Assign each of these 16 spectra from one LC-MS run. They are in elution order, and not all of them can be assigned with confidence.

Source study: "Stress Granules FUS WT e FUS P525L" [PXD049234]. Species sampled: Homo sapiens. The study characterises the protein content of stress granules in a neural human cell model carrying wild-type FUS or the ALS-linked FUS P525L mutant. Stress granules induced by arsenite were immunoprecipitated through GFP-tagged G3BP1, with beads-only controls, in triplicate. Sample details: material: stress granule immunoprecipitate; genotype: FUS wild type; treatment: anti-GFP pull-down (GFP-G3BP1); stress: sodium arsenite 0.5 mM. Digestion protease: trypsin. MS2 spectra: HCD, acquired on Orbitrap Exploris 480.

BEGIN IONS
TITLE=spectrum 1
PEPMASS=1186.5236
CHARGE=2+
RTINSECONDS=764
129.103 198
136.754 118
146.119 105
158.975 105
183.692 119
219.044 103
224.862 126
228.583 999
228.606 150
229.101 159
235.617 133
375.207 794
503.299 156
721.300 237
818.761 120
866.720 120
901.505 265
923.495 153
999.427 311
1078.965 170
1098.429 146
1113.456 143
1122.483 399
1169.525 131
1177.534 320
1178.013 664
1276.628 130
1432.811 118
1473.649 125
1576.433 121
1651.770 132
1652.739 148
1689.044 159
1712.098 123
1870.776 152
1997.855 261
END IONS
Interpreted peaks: y3+ 375.21, y4+ 503.30, y14+ 1651.77, y19++ 1078.97, y20++ 1122.48, b7+ 721.30, b18+ 1997.86, b18++ 999.43, b20++ 1113.46, y1-H2O+ 129.10, precursor-H2O++ 1177.53, precursor-NH3++ 1178.01, PM internal 229.10
Putative IDs:
- KSSSSEDSSSDEEEEQKKPMK - 90%
Molecular formula: C93H154N26O44S; From protein: Nucleolar and coiled-body phosphoprotein 1 (NOLC1, Q14978)

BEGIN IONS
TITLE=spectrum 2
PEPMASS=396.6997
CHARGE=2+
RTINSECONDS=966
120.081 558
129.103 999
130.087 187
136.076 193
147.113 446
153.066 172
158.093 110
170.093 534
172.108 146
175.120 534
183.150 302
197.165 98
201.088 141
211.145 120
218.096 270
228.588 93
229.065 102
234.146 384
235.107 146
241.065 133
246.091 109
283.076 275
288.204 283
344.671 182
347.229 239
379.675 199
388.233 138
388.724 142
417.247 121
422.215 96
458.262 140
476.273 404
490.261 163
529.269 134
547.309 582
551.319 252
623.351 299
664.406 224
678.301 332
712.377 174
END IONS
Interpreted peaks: y1+ 147.11, y2+ 234.15, y3+ 347.23, y4+ 476.27, y5+ 547.31, b2+ 246.09, y1-H2O+ 129.10, y1-NH3+ 130.09, y4-H2O+ 458.26, b2-NH3+ 229.07, a2+ 218.10
Putative IDs:
- NMAELSK - 99%
Molecular formula: C32H57N9O12S; From protein: Centrosomal protein of 152 kDa (CEP152, O94986)

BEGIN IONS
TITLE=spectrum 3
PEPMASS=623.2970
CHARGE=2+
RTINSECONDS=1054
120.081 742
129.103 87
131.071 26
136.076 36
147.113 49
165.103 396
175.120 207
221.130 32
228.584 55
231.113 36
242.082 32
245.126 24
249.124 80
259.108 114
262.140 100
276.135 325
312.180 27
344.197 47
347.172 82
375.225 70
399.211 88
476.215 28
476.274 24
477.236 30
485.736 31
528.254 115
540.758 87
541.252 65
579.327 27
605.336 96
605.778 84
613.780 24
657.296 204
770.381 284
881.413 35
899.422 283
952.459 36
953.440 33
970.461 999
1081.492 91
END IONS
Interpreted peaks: y1+ 175.12, y2+ 312.18, y3+ 399.21, y4+ 528.25, y5+ 657.30, y6+ 770.38, y7+ 899.42, y8+ 970.46, y8++ 485.74, b2+ 276.14, b3+ 347.17, b4+ 476.22, y7-H2O+ 881.41, y8-H2O+ 952.46, y8-NH3+ 953.44, y9-NH3+ 1081.49, y9-H2O++ 540.76, y9-NH3++ 541.25, b2-NH3+ 259.11, imm F 120.08
Putative IDs:
- FQAELEESHR - 99%
Molecular formula: C53H80N16O19; From protein: Pericentrin (PCNT, O95613)

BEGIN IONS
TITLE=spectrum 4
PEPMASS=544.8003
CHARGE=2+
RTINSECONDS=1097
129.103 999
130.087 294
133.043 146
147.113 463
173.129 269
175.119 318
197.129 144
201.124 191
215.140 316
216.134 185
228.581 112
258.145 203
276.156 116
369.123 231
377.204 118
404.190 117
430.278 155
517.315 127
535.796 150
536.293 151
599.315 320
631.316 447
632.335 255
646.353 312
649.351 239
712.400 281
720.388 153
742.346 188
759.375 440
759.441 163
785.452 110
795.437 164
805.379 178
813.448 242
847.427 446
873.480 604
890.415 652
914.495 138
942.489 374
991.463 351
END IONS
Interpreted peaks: y1+ 147.11, y2+ 276.16, y3+ 377.20, b5+ 599.32, b6+ 712.40, b7+ 813.45, b8+ 942.49, y1-H2O+ 129.10, y1-NH3+ 130.09, y2-H2O+ 258.15, b7-H2O+ 795.44, a7+ 785.45, a8+ 914.50, precursor-H2O++ 535.80, precursor-NH3++ 536.29
Putative IDs:
- RALEELTEK - 99%
Molecular formula: C46H81N13O17; From protein: Centrosomal protein of 128 kDa (CEP128, Q6ZU80)

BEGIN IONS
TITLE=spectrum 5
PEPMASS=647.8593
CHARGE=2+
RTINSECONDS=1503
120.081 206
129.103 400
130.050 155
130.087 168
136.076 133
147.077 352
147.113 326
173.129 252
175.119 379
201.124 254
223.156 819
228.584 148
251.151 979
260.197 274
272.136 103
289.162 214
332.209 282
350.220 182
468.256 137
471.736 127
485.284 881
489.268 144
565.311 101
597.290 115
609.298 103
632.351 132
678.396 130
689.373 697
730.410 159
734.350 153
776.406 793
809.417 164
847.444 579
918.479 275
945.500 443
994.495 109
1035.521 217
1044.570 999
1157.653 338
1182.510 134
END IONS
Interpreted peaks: y1+ 147.11, y2+ 260.20, y4+ 489.27, y6+ 730.41, y8+ 945.50, y9+ 1044.57, y10+ 1157.65, b2+ 251.15, b3+ 350.22, b5+ 565.31, b6+ 678.40, b9+ 1035.52, y1-H2O+ 129.10, y1-NH3+ 130.09, b3-H2O+ 332.21, a2+ 223.16
Putative IDs:
- HLVSQLQNDLK - 99%
Molecular formula: C56H95N17O18; From protein: Centrosomal protein of 152 kDa (CEP152, O94986)

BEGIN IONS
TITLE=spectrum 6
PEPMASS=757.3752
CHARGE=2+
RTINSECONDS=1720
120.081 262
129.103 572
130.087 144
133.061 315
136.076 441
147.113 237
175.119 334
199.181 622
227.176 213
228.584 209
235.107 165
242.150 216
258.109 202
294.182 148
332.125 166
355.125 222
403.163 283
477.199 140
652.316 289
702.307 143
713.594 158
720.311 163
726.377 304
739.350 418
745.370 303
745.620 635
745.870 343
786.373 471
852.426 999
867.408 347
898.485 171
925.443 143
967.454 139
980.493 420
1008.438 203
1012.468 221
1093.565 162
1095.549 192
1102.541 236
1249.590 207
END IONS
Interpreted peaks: y1+ 175.12, y6+ 652.32, y7+ 739.35, y8+ 867.41, y9+ 980.49, b3-H2O+ 332.13, b4-H2O+ 403.16, a2+ 235.11, imm F 120.08
Putative IDs:
- DFSALLQSPGDAHR - 90%
Molecular formula: C65H100N20O22; From protein: Protein KHNYN (KHNYN, O15037)

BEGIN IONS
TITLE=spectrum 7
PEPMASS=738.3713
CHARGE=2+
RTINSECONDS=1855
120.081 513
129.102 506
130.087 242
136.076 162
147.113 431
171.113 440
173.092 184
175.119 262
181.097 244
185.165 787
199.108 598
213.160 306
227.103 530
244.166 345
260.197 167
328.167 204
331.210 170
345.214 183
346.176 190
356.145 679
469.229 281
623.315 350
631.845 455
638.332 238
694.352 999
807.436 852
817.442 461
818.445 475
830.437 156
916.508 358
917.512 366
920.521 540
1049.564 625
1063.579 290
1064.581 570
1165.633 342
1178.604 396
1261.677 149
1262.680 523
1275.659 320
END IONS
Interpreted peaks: y1+ 175.12, y3+ 331.21, y5+ 623.32, y6+ 694.35, y7+ 807.44, y8+ 920.52, y9+ 1049.56, y10+ 1178.60, y11+ 1275.66, y11++ 638.33, a2+ 173.09, PEE internal 356.15, PEEL internal 469.23, imm Y 136.08
Putative IDs:
- EAPEELLAYEGVR - 99%
Molecular formula: C65H102N16O23; From protein: Transducin beta-like protein 3 (TBL3, Q12788)

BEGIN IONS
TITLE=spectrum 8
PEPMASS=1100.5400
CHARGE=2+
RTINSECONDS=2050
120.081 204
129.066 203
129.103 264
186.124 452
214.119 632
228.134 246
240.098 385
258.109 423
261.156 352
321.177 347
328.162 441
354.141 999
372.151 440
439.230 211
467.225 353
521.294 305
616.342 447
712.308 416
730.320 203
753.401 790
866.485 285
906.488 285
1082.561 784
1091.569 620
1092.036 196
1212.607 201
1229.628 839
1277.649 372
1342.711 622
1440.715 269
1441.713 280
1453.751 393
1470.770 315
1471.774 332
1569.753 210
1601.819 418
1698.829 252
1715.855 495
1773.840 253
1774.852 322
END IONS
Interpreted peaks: y2+ 261.16, y5+ 616.34, y6+ 753.40, y7+ 866.49, y9+ 1082.56, y10+ 1229.63, y11+ 1342.71, y12+ 1470.77, y13+ 1601.82, y14+ 1715.86, b2+ 258.11, b3+ 372.15, b6+ 730.32, y1-H2O+ 129.10, y10-NH3+ 1212.61, y12-NH3+ 1453.75, y14-NH3+ 1698.83, b2-H2O+ 240.10, b3-H2O+ 354.14, b4-H2O+ 467.23, b6-H2O+ 712.31, precursor-NH3++ 1092.04, NL internal 228.13, imm F 120.08, y12+ iso1 1471.77
Putative IDs:
- EQNLNMQLFSEIHNLQNK - 99%
Molecular formula: C94H150N28O31S; From protein: CDK5 regulatory subunit-associated protein 2 (CDK5RAP2, Q96SN8)

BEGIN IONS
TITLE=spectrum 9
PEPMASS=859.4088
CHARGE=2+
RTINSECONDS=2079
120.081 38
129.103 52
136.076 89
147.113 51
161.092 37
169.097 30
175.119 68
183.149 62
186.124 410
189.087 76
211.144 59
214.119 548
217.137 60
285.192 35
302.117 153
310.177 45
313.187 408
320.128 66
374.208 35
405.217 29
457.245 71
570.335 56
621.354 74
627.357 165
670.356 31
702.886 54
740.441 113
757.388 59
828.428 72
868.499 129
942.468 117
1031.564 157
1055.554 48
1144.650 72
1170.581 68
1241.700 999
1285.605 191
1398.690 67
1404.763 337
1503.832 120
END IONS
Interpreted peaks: y1+ 147.11, y2+ 310.18, y3+ 457.25, y5+ 670.36, y6+ 757.39, y7+ 828.43, y8+ 942.47, y9+ 1055.55, y10+ 1170.58, y11+ 1285.61, y12+ 1398.69, b2+ 189.09, b3+ 320.13, y1-H2O+ 129.10, b3-H2O+ 302.12, a2+ 161.09, imm F 120.08, imm Y 136.08
Putative IDs:
- TSMIDDLNASNVFYK - 99%
Molecular formula: C75H116N18O26S; From protein: Cilium assembly protein DZIP1 (DZIP1, Q86YF9)

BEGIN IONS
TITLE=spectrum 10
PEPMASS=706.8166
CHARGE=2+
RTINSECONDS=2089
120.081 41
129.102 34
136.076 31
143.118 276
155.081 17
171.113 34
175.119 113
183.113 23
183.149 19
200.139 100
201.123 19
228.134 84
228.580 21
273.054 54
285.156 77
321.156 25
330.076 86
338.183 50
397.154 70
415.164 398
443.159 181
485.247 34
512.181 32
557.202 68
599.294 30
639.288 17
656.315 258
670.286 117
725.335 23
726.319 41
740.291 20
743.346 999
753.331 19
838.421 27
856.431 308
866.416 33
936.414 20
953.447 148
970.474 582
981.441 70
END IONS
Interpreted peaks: y1+ 175.12, y2+ 338.18, y6+ 743.35, b5+ 670.29, y2-NH3+ 321.16, y6-NH3+ 726.32, imm Y 136.08
Putative IDs:
- HSWQMPNGHYR - 80%
- none of these - 20%

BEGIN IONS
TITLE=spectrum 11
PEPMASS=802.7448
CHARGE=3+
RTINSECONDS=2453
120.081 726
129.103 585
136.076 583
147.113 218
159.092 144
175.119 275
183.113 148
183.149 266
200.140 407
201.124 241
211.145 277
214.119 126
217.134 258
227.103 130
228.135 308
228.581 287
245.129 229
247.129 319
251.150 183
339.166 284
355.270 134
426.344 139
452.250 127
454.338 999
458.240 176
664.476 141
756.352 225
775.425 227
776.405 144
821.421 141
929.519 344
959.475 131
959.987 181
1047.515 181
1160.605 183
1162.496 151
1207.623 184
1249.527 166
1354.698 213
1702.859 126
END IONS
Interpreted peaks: y2+ 247.13, b3+ 355.27, b4+ 454.34, b6+ 664.48, b16+ 1702.86, a4+ 426.34, PFVN internal 458.24, imm F 120.08
Putative IDs:
- KLIVPLSSQQDSGFDSPFVNLD - 60%
- none of these - 40%

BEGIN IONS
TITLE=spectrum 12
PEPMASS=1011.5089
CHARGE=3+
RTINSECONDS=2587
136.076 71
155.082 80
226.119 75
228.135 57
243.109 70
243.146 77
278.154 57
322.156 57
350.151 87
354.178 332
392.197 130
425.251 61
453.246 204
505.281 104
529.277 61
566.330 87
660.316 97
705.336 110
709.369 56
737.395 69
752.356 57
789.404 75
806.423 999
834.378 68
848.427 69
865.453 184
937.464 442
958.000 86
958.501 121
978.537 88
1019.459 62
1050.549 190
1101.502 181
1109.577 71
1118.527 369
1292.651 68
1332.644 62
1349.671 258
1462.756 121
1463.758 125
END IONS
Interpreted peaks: y2+ 278.15, y3+ 392.20, y4+ 505.28, y6+ 709.37, y7+ 806.42, y8+ 937.46, y9+ 1050.55, y11+ 1292.65, y12+ 1349.67, y13+ 1462.76, y18++ 958.00, b2+ 350.15, b5+ 705.34, b6+ 834.38, b8+ 1019.46, b9+ 1118.53, y7-NH3+ 789.40, y12-NH3+ 1332.64, b9-NH3+ 1101.50, a2+ 322.16, PG internal 155.08, PGA internal 226.12, NL internal 228.14, QN internal 243.11, PGAQ internal 354.18, PGAQV internal 453.25, PGFLN internal 529.28, PGAQVL internal 566.33, PGFLNM internal 660.32, imm Y 136.08, y18++ iso1 958.50, y13+ iso1 1463.76
Putative IDs:
- YWQNLEANVPGAQVLGNQIMPGFLNMK - 99%
Molecular formula: C137H210N36O38S2; From protein: Zinc finger CCCH domain-containing protein 7A (ZC3H7A, Q8IWR0)

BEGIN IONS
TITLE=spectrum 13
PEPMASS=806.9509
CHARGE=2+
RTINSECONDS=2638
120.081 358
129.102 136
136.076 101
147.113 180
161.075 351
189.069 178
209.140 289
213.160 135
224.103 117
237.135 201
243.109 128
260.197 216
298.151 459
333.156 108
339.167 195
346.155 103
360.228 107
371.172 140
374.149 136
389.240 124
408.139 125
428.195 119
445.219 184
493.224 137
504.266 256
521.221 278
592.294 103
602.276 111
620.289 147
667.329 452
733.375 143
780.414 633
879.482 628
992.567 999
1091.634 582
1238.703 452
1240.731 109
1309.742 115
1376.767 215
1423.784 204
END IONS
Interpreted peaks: y1+ 147.11, y2+ 260.20, y12+ 1376.77, b2+ 237.14, y1-H2O+ 129.10, a2+ 209.14, imm Y 136.08
Putative IDs:
- HVLGLIEDYEALLK - 60%
- none of these - 40%
Further peaks fit a co-eluting peptide: GMGGAFVLVLYDEIK (2+), giving b2+ 189.07, b5+ 374.15, y3+ 389.24, y4+ 504.27, b6+ 521.22, b7+ 620.29, y5+ 667.33, b8+ 733.38, y6+ 780.41, y7+ 879.48, y8+ 992.57, y9+ 1091.63, y10+ 1238.70, y11+ 1309.74, y13+ 1423.78

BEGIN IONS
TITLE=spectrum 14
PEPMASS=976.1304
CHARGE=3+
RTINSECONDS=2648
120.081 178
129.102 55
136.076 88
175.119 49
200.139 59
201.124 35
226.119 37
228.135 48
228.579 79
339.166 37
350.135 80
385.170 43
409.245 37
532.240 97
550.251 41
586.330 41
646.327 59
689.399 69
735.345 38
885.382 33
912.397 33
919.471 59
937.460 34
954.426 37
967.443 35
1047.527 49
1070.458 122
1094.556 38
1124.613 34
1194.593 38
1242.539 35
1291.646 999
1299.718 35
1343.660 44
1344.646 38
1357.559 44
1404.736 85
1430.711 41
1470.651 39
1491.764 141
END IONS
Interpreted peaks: y1+ 175.12, y7+ 885.38, y9+ 1070.46, y11+ 1242.54, y12+ 1357.56, y13+ 1470.65, b2+ 228.14, b12+ 1343.66, a2+ 200.14, imm Y 136.08
Putative IDs:
- QVVIDGETC[Carbamidomethyl]LLDILDTAGQEEYSAMR - 90%
Molecular formula: C123H200N32O46S2

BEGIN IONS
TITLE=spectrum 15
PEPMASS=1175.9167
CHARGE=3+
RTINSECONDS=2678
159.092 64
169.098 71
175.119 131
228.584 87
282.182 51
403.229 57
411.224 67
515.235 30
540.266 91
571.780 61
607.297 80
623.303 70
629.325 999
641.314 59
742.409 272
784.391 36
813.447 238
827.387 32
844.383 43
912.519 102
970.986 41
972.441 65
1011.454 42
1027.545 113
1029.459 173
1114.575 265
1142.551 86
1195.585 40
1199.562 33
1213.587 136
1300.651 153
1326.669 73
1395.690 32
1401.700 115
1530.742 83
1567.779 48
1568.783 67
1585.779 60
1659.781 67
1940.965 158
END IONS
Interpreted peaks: y1+ 175.12, y3+ 403.23, y5+ 629.33, y6+ 742.41, y7+ 813.45, y8+ 912.52, y9+ 1027.55, y10+ 1114.58, y11+ 1300.65, y12+ 1401.70, y13+ 1530.74, y14+ 1659.78, y17+ 1940.97, y17++ 970.99, b8+ 844.38, b10+ 972.44, b11+ 1029.46, b12+ 1142.55, b13+ 1213.59, b14+ 1326.67, b17+ 1585.78, b11-H2O+ 1011.45, b13-H2O+ 1195.59, b15-H2O+ 1395.69, b17-H2O+ 1567.78, AP internal 169.10, PAL internal 282.18, PALE internal 411.22, PALEE internal 540.27, PALEET internal 641.31, imm W 159.09, b17-H2O+ iso1 1568.78
Putative IDs:
- VGLC[Carbamidomethyl]LDDAGAGLALSTAPALEETWSDVALPELDR - 99%
Molecular formula: C153H245N39O54S; From protein: Pericentrin (PCNT, O95613)

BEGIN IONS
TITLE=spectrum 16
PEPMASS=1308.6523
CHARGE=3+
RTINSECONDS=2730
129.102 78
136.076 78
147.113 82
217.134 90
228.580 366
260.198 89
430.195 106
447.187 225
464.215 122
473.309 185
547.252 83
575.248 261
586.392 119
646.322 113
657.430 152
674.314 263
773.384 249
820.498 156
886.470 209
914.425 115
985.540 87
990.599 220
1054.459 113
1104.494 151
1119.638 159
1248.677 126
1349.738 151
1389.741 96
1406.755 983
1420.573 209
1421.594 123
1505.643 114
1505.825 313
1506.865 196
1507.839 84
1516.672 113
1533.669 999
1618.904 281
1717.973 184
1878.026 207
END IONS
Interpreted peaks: y1+ 147.11, y2+ 260.20, y4+ 473.31, y5+ 586.39, y6+ 657.43, y7+ 820.50, y9+ 990.60, y10+ 1119.64, y11+ 1248.68, y12+ 1349.74, y13+ 1406.76, y14+ 1505.83, y15+ 1618.90, y16+ 1717.97, b8+ 914.43, b12+ 1420.57, b13+ 1533.67, b18++ 1054.46, y1-H2O+ 129.10, SDQV internal 430.20, PFSD internal 447.19, PFSDQ internal 575.25, PFSDQV internal 674.31, imm Y 136.08
Putative IDs:
- LEGDDRLDMNC[Carbamidomethyl]TLPFSDQVVLVGTEEGLYALNVLK - 99%
Molecular formula: C171H275N43O58S2; From protein: Citron Rho-interacting kinase (CIT, O14578)